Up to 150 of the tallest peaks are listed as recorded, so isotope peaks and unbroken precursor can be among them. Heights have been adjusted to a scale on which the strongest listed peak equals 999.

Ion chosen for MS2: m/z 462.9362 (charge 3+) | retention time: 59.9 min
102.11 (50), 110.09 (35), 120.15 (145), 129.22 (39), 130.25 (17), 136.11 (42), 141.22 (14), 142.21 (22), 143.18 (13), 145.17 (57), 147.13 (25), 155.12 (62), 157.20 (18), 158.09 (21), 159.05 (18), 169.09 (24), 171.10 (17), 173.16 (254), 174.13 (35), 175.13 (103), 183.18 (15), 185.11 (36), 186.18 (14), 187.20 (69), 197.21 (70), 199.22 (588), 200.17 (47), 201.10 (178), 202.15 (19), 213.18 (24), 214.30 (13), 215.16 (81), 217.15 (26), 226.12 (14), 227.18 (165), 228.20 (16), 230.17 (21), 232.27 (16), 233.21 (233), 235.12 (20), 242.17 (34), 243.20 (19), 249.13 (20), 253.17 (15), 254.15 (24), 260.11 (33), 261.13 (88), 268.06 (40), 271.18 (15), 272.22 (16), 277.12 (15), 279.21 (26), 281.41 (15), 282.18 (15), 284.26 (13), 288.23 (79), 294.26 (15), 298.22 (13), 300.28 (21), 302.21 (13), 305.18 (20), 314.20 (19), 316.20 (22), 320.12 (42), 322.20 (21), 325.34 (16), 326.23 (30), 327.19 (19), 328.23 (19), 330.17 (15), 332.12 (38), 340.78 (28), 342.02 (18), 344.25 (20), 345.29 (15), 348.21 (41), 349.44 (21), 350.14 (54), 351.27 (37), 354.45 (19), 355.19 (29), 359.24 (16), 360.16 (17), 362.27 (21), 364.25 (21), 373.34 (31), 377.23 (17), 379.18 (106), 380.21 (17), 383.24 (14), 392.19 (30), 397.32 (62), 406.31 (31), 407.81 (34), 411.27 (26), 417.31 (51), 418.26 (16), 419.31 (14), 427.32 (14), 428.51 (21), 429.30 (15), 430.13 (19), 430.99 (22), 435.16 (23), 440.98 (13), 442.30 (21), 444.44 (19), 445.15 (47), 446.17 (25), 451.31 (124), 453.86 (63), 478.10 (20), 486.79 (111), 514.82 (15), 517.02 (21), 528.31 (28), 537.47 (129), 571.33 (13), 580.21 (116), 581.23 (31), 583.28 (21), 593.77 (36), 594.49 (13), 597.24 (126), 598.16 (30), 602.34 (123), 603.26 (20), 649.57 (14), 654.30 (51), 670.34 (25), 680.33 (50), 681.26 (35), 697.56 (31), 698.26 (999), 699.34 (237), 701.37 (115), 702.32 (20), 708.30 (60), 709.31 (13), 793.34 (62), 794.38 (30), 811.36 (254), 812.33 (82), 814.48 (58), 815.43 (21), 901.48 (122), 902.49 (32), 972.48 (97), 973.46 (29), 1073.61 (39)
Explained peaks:
175.13 → y1 +R
288.23 → y2 +L
417.31 → y3 +E
602.34 → y4 +K[Carbamidomethyl]
701.37 → y5 +V
814.48 → y6 +L
407.81 → y6^2+
901.48 → y7 +S
451.31 → y7^2+
972.48 → y8 +A
486.79 → y8^2+
1073.61 → y9 +T
537.47 → y9^2+
201.10 → b2 +AE
199.22 → b4-H2O^2+
173.16 → a2
418.26 → y3 13C
603.26 → y4 13C
702.32 → y5 13C
815.43 → y6 13C
902.49 → y7 13C
973.46 → y8 13C
Top hit: AEITASLVK[Carbamidomethyl]ELR (prob. 90%)
Modifications: carbamidomethylation on K9
Molecular formula: C60H107N17O20
Theoretical neutral mass: 1385.7878 Da
Precursor error: -0.8 ppm
Bonds covered: 10 of 11
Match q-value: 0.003
Order not fixed by the main ion series: A1-E2

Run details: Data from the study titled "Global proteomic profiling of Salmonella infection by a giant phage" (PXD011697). In terms of species, the sample is from Salmonella phage SPN3US. Digestion: trypsin. Acquisition instrument: Orbitrap Fusion Lumos. MS2 resolution: low (0.5 m/z tolerance).